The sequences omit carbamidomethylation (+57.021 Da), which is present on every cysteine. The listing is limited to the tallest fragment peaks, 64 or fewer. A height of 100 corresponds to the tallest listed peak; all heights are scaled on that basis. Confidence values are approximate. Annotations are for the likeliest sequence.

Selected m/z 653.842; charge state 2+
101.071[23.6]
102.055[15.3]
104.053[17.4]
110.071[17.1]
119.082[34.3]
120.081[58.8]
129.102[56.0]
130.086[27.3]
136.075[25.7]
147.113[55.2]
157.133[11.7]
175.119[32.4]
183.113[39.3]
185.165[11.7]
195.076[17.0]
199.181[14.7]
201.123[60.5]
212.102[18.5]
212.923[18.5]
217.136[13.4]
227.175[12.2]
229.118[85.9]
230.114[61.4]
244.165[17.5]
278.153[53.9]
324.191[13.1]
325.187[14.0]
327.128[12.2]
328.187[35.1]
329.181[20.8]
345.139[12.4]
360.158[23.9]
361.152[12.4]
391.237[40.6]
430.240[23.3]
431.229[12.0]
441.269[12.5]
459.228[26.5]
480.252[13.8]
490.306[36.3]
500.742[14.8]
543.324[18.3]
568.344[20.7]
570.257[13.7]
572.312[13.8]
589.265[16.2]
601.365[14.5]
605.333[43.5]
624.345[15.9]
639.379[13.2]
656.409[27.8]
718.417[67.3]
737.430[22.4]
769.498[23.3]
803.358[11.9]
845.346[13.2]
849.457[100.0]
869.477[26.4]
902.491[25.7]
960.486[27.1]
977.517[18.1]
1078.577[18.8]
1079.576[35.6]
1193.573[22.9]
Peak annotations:
- y1 +K, 147.113
- y2 +M, 278.153
- y3 +L, 391.237
- y4 +V, 490.306
- y5 +D, 605.333
- y6 +L, 718.417
- y7 +M, 849.457
- y8 +Q, 977.517
- b2 +LD, 229.118
- b5 +TQM, 589.265
- y1-H2O, 129.102
- y1-NH3, 130.086
- y8-NH3, 960.486
- y8-H2O(2+), 480.252
- a2, 201.123
- int TQ-H2O, 212.102
- int TQ, 230.114
- int DTQ-H2O, 327.128
- int LDV, 328.187
- int DTQ, 345.139
- int MLD, 360.158
- int TQM, 361.152
- int LDVL, 441.269
- int MLDV, 459.228
- imm. Q, 101.071
- imm. M, 104.053
Assignment: LDTQMLDVLMK 0.99
Molecular formula: C56H99N13O18S2 | Calculated mass: 1305.6672 Da | Explained intensity: 55% | Bonds covered: 9 of 10 | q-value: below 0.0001 | Protein: Actin-related protein 2/3 complex subunit 5 (DPMN_111795, A0A9D4KEX7) | Position in protein: 84-94 | Taxon: Dreissena polymorpha

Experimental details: Sample from Dreissena polymorpha. Proteins run briefly into SDS-PAGE, excised as a single band, trypsin digested; peptides analysed by LC-MS/MS on a Q Exactive HF. The peptides result from digestion with trypsin.